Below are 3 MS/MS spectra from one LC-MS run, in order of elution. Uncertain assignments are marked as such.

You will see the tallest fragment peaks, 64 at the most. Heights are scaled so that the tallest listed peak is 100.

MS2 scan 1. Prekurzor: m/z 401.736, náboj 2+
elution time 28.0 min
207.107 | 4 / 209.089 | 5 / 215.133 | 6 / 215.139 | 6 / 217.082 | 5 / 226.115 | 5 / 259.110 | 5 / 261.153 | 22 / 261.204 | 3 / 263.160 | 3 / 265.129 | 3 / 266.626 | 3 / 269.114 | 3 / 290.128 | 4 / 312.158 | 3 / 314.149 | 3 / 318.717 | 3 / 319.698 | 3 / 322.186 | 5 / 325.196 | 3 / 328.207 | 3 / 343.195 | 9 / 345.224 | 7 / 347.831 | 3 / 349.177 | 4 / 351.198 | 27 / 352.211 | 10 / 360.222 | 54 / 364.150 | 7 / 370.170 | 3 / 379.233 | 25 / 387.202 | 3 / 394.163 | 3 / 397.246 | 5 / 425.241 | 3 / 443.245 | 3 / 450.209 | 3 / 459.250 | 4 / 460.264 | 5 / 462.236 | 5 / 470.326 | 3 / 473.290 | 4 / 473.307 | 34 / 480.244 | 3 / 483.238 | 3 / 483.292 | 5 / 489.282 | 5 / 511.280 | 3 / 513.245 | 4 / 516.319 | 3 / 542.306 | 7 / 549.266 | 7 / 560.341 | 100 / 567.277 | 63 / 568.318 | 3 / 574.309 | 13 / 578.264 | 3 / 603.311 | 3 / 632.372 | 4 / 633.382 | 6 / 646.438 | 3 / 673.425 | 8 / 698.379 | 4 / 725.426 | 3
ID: ELSLVNK, 85%
Modifications: none; Theoretical neutral mass: 801.4596 Da; Organism: Homo sapiens; Neutral mass: 801.457 Da
Assignments:
207.107 | 4 (unassigned) / 209.089 | 5 (unassigned) / 215.133 | 6 (unassigned) / 215.139 | 6 (a(2)) / 217.082 | 5 (unassigned) / 226.115 | 5 (unassigned) / 259.110 | 5 (unassigned) / 261.153 | 22 (y(2)) / 261.204 | 3 (unassigned) / 263.160 | 3 (unassigned) / 265.129 | 3 (unassigned) / 266.626 | 3 (unassigned) / 269.114 | 3 (unassigned) / 290.128 | 4 (unassigned) / 312.158 | 3 (b(3)-H2O) / 314.149 | 3 (unassigned) / 318.717 | 3 (unassigned) / 319.698 | 3 (unassigned) / 322.186 | 5 (unassigned) / 325.196 | 3 (unassigned) / 328.207 | 3 (y(6)-H2O(2+)) / 343.195 | 9 (y(3)-NH3) / 345.224 | 7 (unassigned) / 347.831 | 3 (unassigned) / 349.177 | 4 (unassigned) / 351.198 | 27 (unassigned) / 352.211 | 10 (unassigned) / 360.222 | 54 (y(3)) / 364.150 | 7 (unassigned) / 370.170 | 3 (unassigned) / 379.233 | 25 (unassigned) / 387.202 | 3 (unassigned) / 394.163 | 3 (unassigned) / 397.246 | 5 (unassigned) / 425.241 | 3 (b(4)-H2O) / 443.245 | 3 (b(4)) / 450.209 | 3 (unassigned) / 459.250 | 4 (unassigned) / 460.264 | 5 (unassigned) / 462.236 | 5 (unassigned) / 470.326 | 3 (unassigned) / 473.290 | 4 (unassigned) / 473.307 | 34 (y(4)) / 480.244 | 3 (unassigned) / 483.238 | 3 (unassigned) / 483.292 | 5 (unassigned) / 489.282 | 5 (unassigned) / 511.280 | 3 (unassigned) / 513.245 | 4 (unassigned) / 516.319 | 3 (unassigned) / 542.306 | 7 (unassigned) / 549.266 | 7 (unassigned) / 560.341 | 100 (y(5)) / 567.277 | 63 (unassigned) / 568.318 | 3 (unassigned) / 574.309 | 13 (unassigned) / 578.264 | 3 (unassigned) / 603.311 | 3 (unassigned) / 632.372 | 4 (unassigned) / 633.382 | 6 (unassigned) / 646.438 | 3 (unassigned) / 673.425 | 8 (y(6)) / 698.379 | 4 (unassigned) / 725.426 | 3 (unassigned)

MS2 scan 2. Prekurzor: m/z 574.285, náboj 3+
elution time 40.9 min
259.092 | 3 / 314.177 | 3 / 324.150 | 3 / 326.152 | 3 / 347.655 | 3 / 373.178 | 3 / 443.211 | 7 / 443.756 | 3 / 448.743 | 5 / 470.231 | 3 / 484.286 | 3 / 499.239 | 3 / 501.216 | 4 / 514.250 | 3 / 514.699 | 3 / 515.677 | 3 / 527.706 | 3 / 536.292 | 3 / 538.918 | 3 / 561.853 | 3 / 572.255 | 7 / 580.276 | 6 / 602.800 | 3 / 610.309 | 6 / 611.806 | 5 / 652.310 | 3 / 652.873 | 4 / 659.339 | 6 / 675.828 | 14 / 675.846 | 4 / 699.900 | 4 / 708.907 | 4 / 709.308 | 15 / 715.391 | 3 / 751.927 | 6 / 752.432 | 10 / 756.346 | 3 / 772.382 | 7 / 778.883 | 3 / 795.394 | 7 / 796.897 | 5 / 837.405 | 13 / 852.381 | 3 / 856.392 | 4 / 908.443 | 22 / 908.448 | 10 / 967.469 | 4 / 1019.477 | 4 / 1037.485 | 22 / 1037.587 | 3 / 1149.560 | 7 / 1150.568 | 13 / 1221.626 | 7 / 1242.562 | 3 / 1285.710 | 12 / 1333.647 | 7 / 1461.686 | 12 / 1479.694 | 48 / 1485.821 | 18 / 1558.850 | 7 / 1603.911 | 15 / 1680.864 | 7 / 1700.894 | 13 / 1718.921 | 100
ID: EALEKADFDFHTGLK, 30%
Neutral mass: 1719.833 Da
Assignments:
259.092 | 3 (unassigned) / 314.177 | 3 (b(3)) / 324.150 | 3 (unassigned) / 326.152 | 3 (unassigned) / 347.655 | 3 (unassigned) / 373.178 | 3 (unassigned) / 443.211 | 7 (b(4)) / 443.756 | 3 (unassigned) / 448.743 | 5 (unassigned) / 470.231 | 3 (unassigned) / 484.286 | 3 (unassigned) / 499.239 | 3 (unassigned) / 501.216 | 4 (unassigned) / 514.250 | 3 (unassigned) / 514.699 | 3 (unassigned) / 515.677 | 3 (unassigned) / 527.706 | 3 (unassigned) / 536.292 | 3 (unassigned) / 538.918 | 3 (unassigned) / 561.853 | 3 (unassigned) / 572.255 | 7 (unassigned) / 580.276 | 6 (unassigned) / 602.800 | 3 (unassigned) / 610.309 | 6 (unassigned) / 611.806 | 5 (unassigned) / 652.310 | 3 (b(11)(2+)) / 652.873 | 4 (unassigned) / 659.339 | 6 (unassigned) / 675.828 | 14 (unassigned) / 675.846 | 4 (unassigned) / 699.900 | 4 (unassigned) / 708.907 | 4 (unassigned) / 709.308 | 15 (unassigned) / 715.391 | 3 (unassigned) / 751.927 | 6 (unassigned) / 752.432 | 10 (unassigned) / 756.346 | 3 (unassigned) / 772.382 | 7 (unassigned) / 778.883 | 3 (b(14)-H2O(2+)) / 795.394 | 7 (unassigned) / 796.897 | 5 (unassigned) / 837.405 | 13 (unassigned) / 852.381 | 3 (unassigned) / 856.392 | 4 (unassigned) / 908.443 | 22 (unassigned) / 908.448 | 10 (unassigned) / 967.469 | 4 (unassigned) / 1019.477 | 4 (b(9)) / 1037.485 | 22 (unassigned) / 1037.587 | 3 (unassigned) / 1149.560 | 7 (unassigned) / 1150.568 | 13 (y(10)) / 1221.626 | 7 (unassigned) / 1242.562 | 3 (unassigned) / 1285.710 | 12 (unassigned) / 1333.647 | 7 (unassigned) / 1461.686 | 12 (b(13)) / 1479.694 | 48 (unassigned) / 1485.821 | 18 (unassigned) / 1558.850 | 7 (unassigned) / 1603.911 | 15 (unassigned) / 1680.864 | 7 (unassigned) / 1700.894 | 13 (unassigned) / 1718.921 | 100 (unassigned)

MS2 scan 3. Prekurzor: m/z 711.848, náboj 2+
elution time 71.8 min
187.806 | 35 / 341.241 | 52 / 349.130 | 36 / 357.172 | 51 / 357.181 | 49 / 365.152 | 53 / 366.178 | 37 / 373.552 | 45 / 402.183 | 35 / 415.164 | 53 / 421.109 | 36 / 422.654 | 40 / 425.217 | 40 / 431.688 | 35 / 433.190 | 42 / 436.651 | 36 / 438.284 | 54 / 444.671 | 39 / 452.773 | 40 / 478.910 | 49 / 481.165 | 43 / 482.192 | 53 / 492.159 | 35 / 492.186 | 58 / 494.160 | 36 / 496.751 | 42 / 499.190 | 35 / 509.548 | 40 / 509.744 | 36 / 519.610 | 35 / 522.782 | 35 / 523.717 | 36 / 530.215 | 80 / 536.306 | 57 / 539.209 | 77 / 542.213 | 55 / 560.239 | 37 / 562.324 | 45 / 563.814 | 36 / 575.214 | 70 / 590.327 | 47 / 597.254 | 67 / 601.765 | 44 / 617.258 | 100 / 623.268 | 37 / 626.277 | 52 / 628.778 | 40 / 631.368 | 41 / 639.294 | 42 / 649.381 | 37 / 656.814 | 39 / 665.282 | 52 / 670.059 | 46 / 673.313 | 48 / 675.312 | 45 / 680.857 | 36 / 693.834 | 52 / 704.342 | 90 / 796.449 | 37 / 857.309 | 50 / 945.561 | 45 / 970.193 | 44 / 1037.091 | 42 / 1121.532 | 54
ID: unknown
Neutral mass: 1421.681 Da

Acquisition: The sample was taken from Homo sapiens. FreeStyle 293-F lysates; anti-FLAG (or streptavidin) enrichment on AssayMap Bravo; reduction, alkylation, trypsin/Lys-C digest; nanoElute C18 80 min gradient on timsTOF Pro, DDA-PASEF and DIA-PASEF; Mascot search and Skyline quantification. Sample details: strain: FreeStyle 293-F; material: cells; treatment: vehicle (DMSO); time: 10 min. The enzyme used for digestion was trypsin.